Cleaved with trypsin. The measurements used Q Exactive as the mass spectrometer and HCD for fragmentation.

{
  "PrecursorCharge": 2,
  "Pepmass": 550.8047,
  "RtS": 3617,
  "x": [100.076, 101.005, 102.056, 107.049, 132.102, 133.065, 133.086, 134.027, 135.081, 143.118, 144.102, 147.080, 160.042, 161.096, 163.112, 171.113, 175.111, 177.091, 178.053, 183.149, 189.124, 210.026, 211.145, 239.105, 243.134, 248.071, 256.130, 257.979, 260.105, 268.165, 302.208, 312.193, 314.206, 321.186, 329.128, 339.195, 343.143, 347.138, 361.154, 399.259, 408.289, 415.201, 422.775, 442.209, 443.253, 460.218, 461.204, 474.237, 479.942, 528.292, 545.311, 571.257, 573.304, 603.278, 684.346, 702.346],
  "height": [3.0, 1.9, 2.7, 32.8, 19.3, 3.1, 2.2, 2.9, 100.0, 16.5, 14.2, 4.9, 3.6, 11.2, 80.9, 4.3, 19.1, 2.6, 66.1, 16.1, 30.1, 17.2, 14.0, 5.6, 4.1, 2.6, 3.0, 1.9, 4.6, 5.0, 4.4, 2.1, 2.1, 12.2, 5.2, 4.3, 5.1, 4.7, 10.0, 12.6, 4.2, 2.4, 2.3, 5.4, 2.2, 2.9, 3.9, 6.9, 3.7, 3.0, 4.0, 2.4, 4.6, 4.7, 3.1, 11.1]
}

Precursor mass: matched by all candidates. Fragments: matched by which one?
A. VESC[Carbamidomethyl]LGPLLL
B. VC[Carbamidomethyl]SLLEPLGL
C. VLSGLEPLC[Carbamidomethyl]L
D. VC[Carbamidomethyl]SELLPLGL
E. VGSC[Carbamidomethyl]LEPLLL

Option B, VC[Carbamidomethyl]SLLEPLGL.

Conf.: 0.99
Annotated peaks: 102.056: imm(E), 132.102: y1, 171.113: y2-H2O, 189.124: y2, 260.105: b2, 302.208: y3, 329.128: b3-H2O, 347.138: b3, 399.259: y4, 442.209: b4-H2O, 460.218: b4, 545.311: a5, 573.304: b5, 684.346: b6-H2O, 702.346: b6